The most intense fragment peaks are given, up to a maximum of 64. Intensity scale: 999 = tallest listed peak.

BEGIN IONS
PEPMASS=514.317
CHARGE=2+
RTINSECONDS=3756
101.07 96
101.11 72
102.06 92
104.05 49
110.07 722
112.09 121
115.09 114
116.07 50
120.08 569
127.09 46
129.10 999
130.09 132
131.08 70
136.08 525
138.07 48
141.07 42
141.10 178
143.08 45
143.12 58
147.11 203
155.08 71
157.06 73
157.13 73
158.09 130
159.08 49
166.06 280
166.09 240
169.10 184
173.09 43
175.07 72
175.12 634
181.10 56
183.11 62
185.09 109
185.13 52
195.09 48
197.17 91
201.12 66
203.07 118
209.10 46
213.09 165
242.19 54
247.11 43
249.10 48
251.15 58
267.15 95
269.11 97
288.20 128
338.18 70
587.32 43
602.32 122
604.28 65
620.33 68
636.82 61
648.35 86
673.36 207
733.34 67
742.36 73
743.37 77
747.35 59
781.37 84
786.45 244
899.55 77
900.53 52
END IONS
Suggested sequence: KLIAGGAELR
ID confidence: 99%
Theoretical neutral mass: 1026.6186 Da | Bond coverage: 6 of 9 | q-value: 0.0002 | From protein: ABC transporter, substrate-binding protein, family 7 (L490_4178, A0ABR4RIB3) | Location: 291-300
Fragment annotation: 101.11 a1 | 102.06 immonium E | 112.09 immonium R-NH3 | 158.09 y1-NH3 | 175.12 y1 | 242.19 b2 | 288.20 y2 | 602.32 y6 | 673.36 y7 | 786.45 y8 | 899.55 y9

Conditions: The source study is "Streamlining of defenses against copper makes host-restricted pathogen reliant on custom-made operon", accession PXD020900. The sample comes from Bordetella bronchiseptica. Sample details: material: cells; medium: Stainer-Scholte medium. The peptides come from proteins digested with trypsin. Spectrometer: Q Exactive.